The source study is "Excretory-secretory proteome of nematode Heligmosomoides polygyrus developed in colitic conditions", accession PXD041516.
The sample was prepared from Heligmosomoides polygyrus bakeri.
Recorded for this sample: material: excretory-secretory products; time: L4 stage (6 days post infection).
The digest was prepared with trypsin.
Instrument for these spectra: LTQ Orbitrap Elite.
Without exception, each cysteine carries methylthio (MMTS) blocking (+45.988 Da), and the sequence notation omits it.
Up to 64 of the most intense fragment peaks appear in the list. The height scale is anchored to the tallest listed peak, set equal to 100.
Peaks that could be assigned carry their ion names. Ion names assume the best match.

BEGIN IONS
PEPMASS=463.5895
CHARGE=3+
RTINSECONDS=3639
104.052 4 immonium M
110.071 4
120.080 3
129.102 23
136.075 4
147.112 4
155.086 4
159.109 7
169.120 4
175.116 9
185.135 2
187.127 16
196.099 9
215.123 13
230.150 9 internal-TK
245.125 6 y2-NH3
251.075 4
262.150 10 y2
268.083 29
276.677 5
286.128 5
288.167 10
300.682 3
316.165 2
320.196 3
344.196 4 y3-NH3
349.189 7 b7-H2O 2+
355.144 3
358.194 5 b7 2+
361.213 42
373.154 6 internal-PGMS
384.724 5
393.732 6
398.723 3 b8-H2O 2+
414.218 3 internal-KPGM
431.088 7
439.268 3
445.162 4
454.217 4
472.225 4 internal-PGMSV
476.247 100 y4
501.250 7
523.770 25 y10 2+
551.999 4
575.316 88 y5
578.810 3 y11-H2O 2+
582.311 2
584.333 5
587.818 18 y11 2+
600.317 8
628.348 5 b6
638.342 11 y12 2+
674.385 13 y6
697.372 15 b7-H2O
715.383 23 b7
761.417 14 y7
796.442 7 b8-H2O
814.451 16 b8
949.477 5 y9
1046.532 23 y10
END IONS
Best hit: LTKPGMSVVDVSR [high]
Mods: none
Formula: C59H105N17O19S
Error: -1.9 ppm
Cleavages seen: 9 of 12
Neutral mass: 1387.747 Da